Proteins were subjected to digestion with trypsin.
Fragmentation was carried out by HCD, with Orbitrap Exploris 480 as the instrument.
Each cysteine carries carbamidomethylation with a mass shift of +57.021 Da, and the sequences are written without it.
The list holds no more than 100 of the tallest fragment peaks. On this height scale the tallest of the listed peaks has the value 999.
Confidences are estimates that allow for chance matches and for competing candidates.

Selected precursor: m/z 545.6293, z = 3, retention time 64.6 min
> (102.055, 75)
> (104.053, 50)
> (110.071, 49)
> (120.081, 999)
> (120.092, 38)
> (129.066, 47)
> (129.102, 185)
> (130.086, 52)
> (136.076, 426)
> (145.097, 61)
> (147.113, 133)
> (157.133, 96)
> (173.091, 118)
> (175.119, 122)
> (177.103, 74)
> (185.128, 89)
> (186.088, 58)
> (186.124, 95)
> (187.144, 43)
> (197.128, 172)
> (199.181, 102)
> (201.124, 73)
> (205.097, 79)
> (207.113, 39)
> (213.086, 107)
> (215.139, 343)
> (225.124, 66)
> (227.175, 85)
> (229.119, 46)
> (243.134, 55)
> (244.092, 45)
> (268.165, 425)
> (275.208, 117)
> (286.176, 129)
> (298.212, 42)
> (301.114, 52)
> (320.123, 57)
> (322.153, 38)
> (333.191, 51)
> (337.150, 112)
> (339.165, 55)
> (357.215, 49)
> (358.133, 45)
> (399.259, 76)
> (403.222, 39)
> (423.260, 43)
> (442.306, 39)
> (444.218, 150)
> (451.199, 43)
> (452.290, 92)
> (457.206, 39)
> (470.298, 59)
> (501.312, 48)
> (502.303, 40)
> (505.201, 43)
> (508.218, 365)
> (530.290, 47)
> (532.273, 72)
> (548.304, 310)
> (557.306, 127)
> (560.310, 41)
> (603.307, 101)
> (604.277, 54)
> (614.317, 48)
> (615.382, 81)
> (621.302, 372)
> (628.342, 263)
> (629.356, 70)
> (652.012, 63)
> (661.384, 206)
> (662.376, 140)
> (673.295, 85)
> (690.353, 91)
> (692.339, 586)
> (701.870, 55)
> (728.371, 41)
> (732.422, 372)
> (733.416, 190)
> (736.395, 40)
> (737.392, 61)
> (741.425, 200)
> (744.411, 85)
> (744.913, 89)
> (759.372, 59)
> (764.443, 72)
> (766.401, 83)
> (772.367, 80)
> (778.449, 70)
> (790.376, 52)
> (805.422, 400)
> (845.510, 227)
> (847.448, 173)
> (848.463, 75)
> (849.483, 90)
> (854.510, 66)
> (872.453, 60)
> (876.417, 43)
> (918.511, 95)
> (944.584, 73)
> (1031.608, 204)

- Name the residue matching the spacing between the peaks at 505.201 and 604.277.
  The gap amounts to 99.076; the matching residue is valine (V) at residue mass 99.068.

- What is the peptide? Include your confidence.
  FGDANVSVIAIGTDKK
Match confidence: confident, 99%

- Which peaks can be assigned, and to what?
  120.081 = Imm-F, 129.102 = y1-H2O, 130.086 = y1-NH3, 147.113 = y1, 177.103 = a2, 205.097 = b2, 244.092 = internal GDA, 268.165 = internal VSV-H2O, 275.208 = y2, 286.176 = internal VSV, 298.212 = internal IAI, 301.114 = internal DAN, 320.123 = b3, 358.133 = internal GDAN, 399.259 = internal VSVI, 423.260 = y8^2, 505.201 = b5, 530.290 = y5-H2O, 548.304 = y5, 604.277 = b6, 661.384 = y6, 673.295 = b7-H2O, 732.422 = y7, 744.411 = y15^2, 744.913 = y15^2 M+1, 772.367 = b8-H2O, 790.376 = b8, 845.510 = y8, 944.584 = y9, 1031.608 = y10
Probably mixed in: AIEKADMLYAEIDR, 3+, precursor 546.61. Ions: 175.119 = y1, 185.128 = b2, 532.273 = y4, 603.307 = y5, 759.372 = b7, 872.453 = b8